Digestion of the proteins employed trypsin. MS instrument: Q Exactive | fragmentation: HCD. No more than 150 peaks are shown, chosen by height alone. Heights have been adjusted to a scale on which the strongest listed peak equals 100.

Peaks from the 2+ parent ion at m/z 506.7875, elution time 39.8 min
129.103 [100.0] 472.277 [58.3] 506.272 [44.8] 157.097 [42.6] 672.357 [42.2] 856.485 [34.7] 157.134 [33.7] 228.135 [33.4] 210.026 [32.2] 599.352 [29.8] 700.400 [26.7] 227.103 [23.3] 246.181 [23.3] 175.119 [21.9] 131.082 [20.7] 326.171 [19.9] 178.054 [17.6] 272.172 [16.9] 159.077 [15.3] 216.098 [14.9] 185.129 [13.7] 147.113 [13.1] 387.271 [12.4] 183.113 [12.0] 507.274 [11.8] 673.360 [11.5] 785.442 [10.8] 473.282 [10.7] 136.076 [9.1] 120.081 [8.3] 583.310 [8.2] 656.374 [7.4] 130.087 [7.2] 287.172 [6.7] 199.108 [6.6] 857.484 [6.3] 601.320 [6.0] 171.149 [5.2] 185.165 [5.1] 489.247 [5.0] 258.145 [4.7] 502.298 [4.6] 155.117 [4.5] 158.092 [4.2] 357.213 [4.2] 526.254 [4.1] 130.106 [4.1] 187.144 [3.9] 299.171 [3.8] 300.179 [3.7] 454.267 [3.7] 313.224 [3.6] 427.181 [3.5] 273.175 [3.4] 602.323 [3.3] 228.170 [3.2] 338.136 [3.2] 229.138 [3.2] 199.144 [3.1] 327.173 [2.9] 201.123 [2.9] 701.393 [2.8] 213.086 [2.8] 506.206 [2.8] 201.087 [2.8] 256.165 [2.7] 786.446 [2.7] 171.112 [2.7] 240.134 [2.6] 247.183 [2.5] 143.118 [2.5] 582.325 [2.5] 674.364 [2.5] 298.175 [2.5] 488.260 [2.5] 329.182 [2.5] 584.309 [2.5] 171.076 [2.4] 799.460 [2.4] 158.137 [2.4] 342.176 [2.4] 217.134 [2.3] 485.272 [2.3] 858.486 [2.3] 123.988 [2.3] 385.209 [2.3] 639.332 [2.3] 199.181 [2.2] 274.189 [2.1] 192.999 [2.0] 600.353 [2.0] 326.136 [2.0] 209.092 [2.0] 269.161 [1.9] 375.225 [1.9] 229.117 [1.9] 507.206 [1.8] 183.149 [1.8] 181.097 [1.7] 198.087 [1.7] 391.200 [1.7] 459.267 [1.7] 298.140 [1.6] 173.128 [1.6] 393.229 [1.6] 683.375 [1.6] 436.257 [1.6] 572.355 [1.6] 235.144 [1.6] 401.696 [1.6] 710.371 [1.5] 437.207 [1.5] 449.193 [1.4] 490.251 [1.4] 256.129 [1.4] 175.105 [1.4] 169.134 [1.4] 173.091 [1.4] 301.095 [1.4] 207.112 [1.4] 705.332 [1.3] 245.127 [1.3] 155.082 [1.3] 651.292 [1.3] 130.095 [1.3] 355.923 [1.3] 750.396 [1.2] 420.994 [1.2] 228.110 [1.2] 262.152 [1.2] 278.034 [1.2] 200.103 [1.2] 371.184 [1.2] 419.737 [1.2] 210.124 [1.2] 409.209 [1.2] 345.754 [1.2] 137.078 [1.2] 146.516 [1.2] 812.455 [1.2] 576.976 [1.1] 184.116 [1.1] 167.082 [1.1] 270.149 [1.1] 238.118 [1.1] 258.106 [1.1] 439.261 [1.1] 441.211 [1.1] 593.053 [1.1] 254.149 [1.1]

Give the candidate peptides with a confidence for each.
* GVAIAEPEVK - 99%

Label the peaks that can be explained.
a2+ at 129.103; y1-NH3+ at 130.087; a2+ isotope at 130.106; internal-VA-CO at 143.118; y1+ at 147.113; b2+ at 157.097; internal-AI-CO at 157.134; internal-AI-CO isotope at 158.137; internal-VA at 171.112; internal-AE-CO at 173.091; internal-AI at 185.129; internal-EP-CO at 199.108; internal-AE at 201.087; internal-EV-CO at 201.123; internal-EP-H2O at 209.092; b3-H2O+ at 210.124; internal-EP at 227.103; b3+ at 228.135; y2-H2O+ at 228.170; internal-EV at 229.117; b3+ isotope at 229.138; y2+ at 246.181; y2+ isotope at 247.183; internal-AIA at 256.165; internal-AEP at 298.140; internal-PEV at 326.171; internal-PEV isotope at 327.173; y3-H2O+ at 357.213; y3+ at 375.225; internal-AIAE at 385.209; y7++ at 393.229; y8-H2O++ at 419.737; internal-AEPE at 427.181; y4-H2O+ at 454.267; y4+ at 472.277; y4+ isotope at 473.282; y5-H2O+ at 583.310; y5-H2O+ isotope at 584.309; y5+ at 601.320; y5+ isotope at 602.323; y6+ at 672.357; y6+ isotope at 673.360; y6+ 2nd isotope at 674.364; y7+ at 785.442; y7+ isotope at 786.446; y8+ at 856.485; y8+ isotope at 857.484; y8+ 2nd isotope at 858.486
Further peaks fit a co-eluting peptide: SAGVTPDLVR/2 at m/z 507.78, with b2+ at 159.077; y1+ at 175.119; b3+ at 216.098; y2+ at 274.189; y3+ at 387.271; y4+ at 502.298; y5+ at 599.352; y6+ at 700.400